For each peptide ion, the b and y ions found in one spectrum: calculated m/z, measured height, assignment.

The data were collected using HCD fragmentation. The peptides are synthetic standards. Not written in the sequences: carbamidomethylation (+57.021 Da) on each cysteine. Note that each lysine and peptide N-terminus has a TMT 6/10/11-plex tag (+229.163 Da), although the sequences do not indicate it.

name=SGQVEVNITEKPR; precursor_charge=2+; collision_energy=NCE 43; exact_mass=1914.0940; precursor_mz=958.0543
          MZ            I        label
     175.119           24           y1
     272.172           37           y2
     317.202           36           b1
     374.224           41           b2
     502.282          100           b3
     601.351           34           b4
     629.430           36           y3
     730.393           57           b5
     758.472            9           y4
     799.957            2        y12++
     822.472            4        b11++
     829.462           17           b6
     859.520           10           y5
     943.505           23           b7
     972.604            6           y6
    1056.589            8           b8
    1086.647           11           y7
    1157.636            4           b9
    1185.715           12           y8
    1314.758           10           y9
    1413.826            5          y10
    1598.906            5          y12
    1740.990            4          b12

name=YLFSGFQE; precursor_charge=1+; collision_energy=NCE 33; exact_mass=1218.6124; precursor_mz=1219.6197
          MZ            I        label
     276.119            6           y2
     393.234          100           b1
     506.318           90           b2
     653.386           49           b3
     740.418           30           b4
     797.440           23           b5
     827.393            2           y7
     944.508           11           b6
    1072.567            4           b7

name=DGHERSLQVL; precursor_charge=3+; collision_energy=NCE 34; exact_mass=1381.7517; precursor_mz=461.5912
          MZ            I        label
     132.102           16           y1
     231.170            5           y2
     270.142            2         b3++
     345.197            8           b1
     402.219            2           b2
     412.714            5         b5++
     456.230           10         b6++
     512.772           34         b7++
     539.278            1           b3
     576.802          100         b8++
     626.336            7         b9++
     668.320            2           b4
    1152.596            1           b8

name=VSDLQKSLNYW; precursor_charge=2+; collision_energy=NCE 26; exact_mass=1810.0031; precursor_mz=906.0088
          MZ            I        label
     329.239           17           b1
     531.298           35           b3
     565.353            9         b6++
     608.869           13         b7++
     644.382            4           b4
     665.411           26         b8++
     722.432           74         b9++
     772.440            9           b5
     803.964          100        b10++
    1039.577            9           y6
    1167.636            9           y7
    1280.720           26           y8
    1395.747            4           y9
    1482.779           22          y10

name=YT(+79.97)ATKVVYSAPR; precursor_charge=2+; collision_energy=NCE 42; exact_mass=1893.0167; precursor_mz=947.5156
          MZ            I        label
     175.119           67           y1
     272.172          100           y2
     343.209           38           y3
     393.234           99           b1
     430.241           41           y4
     574.853            9         y8++
     593.304           37           y5
     625.377           12         y9++
     651.367            7         b7++
     660.896           41        y10++
     692.373           27           y6
     791.441           31           y7
    1148.699           17           y8
    1249.747           14           y9
    1320.784           34          y10

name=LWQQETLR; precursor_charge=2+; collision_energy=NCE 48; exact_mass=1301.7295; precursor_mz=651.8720
          MZ            I        label
     175.119          100           y1
     288.203           13           y2
     343.254           78           b1
     389.251           20           y3
     518.293            6           y4
     529.334           43           b2
     646.352            4           y5
     657.392           38           b3
     774.410            7           y6
     785.451           14           b4
     914.493            9           b5
     960.490            6           y7
    1128.625            3           b7

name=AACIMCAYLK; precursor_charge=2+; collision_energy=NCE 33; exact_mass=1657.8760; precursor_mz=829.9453
          MZ            I        label
     301.207           58           b1
     372.244           36           b2
     376.276          100           y1
     489.360           42           y2
     532.275           65           b3
     645.359           49           b4
     652.423           39           y3
     723.460           30           y4
     776.400           36           b5
     883.491           37           y5
     936.430           29           b6
    1007.467           38           b7
    1014.531           44           y6
    1127.615           12           y7
    1170.531           30           b8
    1283.615           14           b9
    1287.646           16           y8
    1358.683           14           y9

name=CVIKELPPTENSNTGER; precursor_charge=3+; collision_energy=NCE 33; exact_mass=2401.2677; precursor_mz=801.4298
          MZ            I        label
     175.119           10           y1
     361.183            1           y3
     390.201            6           b1
     462.231            2           y4
     480.309            9         b4++
     489.269            6           b2
     544.831           70         b5++
     552.749            4        y10++
     601.276           30        y11++
     601.373          100         b6++
     649.899           10         b7++
     663.306            2           y6
     748.949            1         b9++
     777.349            6           y7
     813.470            4        b10++
     870.492            2        b11++
     900.968            3        y14++
     906.391            2           y8
     914.008            1        b12++
     957.510            3        y15++
     959.611            1           b4
    1007.044            3        y16++
    1088.654            6           b5
    1104.492           12          y10
    1114.585            3        b16++
    1201.544           33          y11
    1314.628            4          y12
    1443.671            1          y13